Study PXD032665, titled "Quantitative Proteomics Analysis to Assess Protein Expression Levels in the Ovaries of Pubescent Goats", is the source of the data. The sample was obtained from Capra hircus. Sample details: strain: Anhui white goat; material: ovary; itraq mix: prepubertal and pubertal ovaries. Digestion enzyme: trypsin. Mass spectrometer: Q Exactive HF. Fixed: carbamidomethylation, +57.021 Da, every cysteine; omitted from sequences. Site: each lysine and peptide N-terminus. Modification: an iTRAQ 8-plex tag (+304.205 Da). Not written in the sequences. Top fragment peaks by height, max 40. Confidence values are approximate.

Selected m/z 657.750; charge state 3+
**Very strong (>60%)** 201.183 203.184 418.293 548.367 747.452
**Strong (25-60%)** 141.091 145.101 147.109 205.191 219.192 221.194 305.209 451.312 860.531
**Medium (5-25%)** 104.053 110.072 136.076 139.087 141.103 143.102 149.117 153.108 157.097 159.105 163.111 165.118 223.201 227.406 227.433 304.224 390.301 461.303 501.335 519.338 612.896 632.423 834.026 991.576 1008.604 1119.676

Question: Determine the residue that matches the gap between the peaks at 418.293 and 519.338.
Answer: Delta = 101.045; match: threonine (T) (residue mass 101.048).

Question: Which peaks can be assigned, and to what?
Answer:
y1 451.312
y2 548.367
y5^2 612.896
b1 418.293
b2 519.338
b3 632.423
b4 747.452
b5 860.531
b6 991.576
b2-18 501.335
a1 390.301
imm(M) 104.053
tag ion 305.209

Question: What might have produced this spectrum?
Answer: LTLDLMKPK (confidence 99%)

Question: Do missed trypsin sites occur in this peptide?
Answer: None present.

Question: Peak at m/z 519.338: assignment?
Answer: The signal at m/z 519.338 is annotated b2: the first 2 residues (LT), charge 1+.

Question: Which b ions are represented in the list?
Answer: b1, b2, b3, b4, b5 and b6.